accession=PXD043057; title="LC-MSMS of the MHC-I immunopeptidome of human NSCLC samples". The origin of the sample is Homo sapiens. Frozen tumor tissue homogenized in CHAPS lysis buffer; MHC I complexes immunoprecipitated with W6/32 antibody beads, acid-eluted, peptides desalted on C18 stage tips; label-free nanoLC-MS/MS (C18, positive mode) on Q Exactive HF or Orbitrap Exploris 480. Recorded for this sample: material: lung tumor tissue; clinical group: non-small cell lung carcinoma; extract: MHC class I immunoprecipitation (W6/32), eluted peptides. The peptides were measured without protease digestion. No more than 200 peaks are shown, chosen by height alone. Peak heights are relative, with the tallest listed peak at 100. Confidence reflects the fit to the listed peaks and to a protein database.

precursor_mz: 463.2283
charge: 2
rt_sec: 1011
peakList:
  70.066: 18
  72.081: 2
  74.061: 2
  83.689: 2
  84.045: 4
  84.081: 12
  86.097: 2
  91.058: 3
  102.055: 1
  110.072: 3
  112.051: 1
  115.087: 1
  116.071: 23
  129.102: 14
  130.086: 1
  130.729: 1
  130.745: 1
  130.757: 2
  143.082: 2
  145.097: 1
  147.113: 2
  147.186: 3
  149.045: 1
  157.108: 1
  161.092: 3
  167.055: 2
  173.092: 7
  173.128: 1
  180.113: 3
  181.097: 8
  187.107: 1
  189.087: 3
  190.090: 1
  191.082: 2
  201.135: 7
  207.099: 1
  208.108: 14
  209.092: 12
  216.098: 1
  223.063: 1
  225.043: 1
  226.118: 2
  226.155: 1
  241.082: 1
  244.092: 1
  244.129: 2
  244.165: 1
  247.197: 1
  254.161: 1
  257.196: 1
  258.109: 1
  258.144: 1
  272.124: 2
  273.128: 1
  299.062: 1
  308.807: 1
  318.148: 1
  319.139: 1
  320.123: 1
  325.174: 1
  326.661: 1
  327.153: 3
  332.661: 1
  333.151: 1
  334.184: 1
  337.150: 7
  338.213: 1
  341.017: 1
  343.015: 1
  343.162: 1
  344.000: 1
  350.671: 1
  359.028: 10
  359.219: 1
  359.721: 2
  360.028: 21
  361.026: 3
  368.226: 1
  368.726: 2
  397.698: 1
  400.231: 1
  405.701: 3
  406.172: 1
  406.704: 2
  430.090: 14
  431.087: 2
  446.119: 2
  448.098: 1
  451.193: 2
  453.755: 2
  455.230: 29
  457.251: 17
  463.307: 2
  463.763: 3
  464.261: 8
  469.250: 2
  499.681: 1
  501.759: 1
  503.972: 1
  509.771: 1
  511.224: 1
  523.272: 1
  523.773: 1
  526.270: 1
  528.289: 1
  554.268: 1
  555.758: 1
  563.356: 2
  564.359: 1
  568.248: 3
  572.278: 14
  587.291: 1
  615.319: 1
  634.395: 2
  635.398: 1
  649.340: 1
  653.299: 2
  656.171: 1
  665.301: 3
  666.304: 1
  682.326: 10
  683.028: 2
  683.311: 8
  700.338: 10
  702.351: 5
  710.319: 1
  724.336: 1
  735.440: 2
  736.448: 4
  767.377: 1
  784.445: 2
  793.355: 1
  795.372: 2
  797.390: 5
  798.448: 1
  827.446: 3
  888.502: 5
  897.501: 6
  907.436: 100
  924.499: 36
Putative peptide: QPQDGRAGP, probability 0.99
Elemental formula: C37H60N14O14; Intensity explained: 29%; Backbone bonds with an ion: 8 of 8; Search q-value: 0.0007; Protein: Intraflagellar transport protein 140 homolog (IFT140, Q96RY7); Observed mass: 924.442 Da; Stretches of unproven order: none
What each peak is:
- imm(P), 70.066
- imm(Q-NH3), 84.045
- y1, 116.071
- y2, 173.092
- b2-H2O, 208.108
- b2-NH3, 209.092
- b2, 226.118
- y3, 244.129
- b6-H2O²⁺, 332.661
- b6-NH3²⁺, 333.151
- b3-NH3, 337.150
- y7²⁺, 350.671
- y4, 400.231
- b8²⁺, 405.701
- b4-H2O, 451.193
- y5, 457.251
- y6-H2O, 554.268
- y6, 572.278
- b6-NH3, 665.301
- b6-NH3+i, 666.304
- b6, 682.326
- y7-NH3, 683.311
- y7, 700.338
- b8-NH3, 793.355
- y8, 797.390